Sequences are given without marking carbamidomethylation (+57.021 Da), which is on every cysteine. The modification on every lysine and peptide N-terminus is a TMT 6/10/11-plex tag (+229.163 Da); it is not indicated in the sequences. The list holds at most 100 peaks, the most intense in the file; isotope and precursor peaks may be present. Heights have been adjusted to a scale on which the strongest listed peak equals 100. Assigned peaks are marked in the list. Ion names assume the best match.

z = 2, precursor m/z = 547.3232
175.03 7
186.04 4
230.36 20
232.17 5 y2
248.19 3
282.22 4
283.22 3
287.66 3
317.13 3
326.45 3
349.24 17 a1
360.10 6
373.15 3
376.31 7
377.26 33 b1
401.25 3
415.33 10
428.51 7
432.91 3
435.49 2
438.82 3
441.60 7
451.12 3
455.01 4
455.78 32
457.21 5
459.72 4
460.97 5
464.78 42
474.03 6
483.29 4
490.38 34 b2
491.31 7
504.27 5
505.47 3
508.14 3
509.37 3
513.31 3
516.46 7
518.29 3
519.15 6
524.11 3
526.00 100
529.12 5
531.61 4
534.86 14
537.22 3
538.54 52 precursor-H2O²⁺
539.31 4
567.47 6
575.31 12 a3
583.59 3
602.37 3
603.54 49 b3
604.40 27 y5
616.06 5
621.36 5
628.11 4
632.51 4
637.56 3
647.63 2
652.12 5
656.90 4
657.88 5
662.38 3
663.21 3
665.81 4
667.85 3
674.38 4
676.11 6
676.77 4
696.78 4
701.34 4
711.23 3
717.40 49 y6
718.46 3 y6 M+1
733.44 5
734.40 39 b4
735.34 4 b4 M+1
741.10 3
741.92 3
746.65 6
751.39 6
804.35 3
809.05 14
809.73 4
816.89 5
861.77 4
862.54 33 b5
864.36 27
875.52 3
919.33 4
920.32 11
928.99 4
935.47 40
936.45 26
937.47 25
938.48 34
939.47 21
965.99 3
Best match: FLIMQGR
Probability correct: 98%
Mods: only the fixed ones; Monoisotopic mass: 1092.6317 Da; Bonds covered: 5 of 6; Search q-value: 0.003; Specificity: one end was not made by the enzyme

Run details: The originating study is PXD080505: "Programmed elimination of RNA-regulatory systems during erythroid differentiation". The study's record names Homo sapiens and Mus musculus. Recorded for this sample: material: sorted blood reticulocytes; method: TMT multiplexed, SPS-MS3 with FAIMS; fraction: BPRP fraction 12. The protein sample was treated with trypsin for digestion. The method of fragmentation was CID. The fragment scans are low resolution (about ±0.5 m/z).